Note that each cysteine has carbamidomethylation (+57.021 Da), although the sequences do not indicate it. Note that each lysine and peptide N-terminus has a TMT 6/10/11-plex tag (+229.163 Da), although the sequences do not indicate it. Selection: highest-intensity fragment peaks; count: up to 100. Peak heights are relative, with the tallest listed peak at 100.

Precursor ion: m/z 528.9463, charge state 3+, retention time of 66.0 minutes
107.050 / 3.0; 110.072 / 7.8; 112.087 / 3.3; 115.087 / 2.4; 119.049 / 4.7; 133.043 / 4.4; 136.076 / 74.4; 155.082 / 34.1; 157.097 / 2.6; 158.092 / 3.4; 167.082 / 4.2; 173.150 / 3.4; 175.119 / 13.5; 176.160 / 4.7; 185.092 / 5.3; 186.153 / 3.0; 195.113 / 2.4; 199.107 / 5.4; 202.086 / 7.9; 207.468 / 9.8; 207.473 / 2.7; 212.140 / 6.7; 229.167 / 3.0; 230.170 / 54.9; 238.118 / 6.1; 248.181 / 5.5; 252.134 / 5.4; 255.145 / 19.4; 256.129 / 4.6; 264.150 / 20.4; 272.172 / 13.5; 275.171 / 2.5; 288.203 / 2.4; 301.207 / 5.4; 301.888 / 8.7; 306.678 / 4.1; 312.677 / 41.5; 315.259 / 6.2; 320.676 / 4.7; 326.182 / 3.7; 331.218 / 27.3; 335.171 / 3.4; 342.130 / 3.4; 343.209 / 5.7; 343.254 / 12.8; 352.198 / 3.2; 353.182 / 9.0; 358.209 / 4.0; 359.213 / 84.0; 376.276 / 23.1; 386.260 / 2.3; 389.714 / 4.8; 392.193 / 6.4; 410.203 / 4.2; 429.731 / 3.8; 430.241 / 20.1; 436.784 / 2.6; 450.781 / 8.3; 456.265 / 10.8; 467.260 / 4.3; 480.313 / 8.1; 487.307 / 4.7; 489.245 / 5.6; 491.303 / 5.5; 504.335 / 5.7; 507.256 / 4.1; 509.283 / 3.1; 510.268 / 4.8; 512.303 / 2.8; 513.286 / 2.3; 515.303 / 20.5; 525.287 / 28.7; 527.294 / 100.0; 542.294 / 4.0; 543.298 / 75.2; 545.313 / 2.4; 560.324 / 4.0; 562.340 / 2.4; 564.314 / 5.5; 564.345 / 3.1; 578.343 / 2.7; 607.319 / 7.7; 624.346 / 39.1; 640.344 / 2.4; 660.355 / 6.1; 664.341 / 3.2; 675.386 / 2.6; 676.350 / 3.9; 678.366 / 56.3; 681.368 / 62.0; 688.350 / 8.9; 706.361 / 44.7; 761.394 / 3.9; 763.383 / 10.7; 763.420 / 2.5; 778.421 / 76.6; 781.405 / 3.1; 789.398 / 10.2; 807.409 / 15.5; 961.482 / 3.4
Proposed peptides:
#1 EPSYTPGPPSAPR: 0.99
PTMs: only the fixed ones; Monoisotopic mass: 1583.8147 Da; Error: +1.5 ppm; Cleavages seen: 12 of 12; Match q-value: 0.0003; Protein: Titin (Ttn, A2ASS6); Location: 31126-31138; Taxon: Mus musculus
Peak annotations: [(112.087, "imm R-NH3"), (136.076, "imm Y"), (155.082, "internal PG"), (157.097, "internal PS-CO"), (158.092, "y1-NH3"), (167.082, "internal PS-H2O"), (175.119, "y1"), (185.092, "internal PS"), (195.113, "internal PP"), (199.107, "internal TP"), (230.170, "tag ion"), (238.118, "internal TPG-H2O"), (252.134, "internal PGP"), (255.145, "y2-NH3"), (256.129, "internal TPG"), (264.150, "y5(2+)"), (272.172, "y2"), (312.677, "y6(2+)"), (326.182, "y3-NH3"), (331.218, "a1"), (343.209, "y3"), (353.182, "internal TPGP"), (359.213, "b1"), (389.714, "y8(2+)"), (430.241, "y4"), (456.265, "b2"), (507.256, "internal PGPPSA"), (509.283, "y5-H2O"), (510.268, "y5-NH3"), (515.303, "a3"), (525.287, "b3-H2O"), (527.294, "y5"), (543.298, "b3"), (607.319, "y6-NH3"), (624.346, "y6"), (664.341, "y7-NH3"), (678.366, "a4"), (681.368, "y7"), (688.350, "b4-H2O"), (706.361, "b4"), (761.394, "y8-NH3"), (778.421, "y8"), (789.398, "b5-H2O"), (807.409, "b5"), (961.482, "b7")]

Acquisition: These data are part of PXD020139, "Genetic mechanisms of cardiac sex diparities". The analysed material came from Mus musculus. Experimental condition: material: heart; mixed conditions: sexes and strains or genotypes in one TMT set; fraction: 3. Digested with trypsin. Mass spectrometer: Q Exactive HF. Fragmentation method: HCD.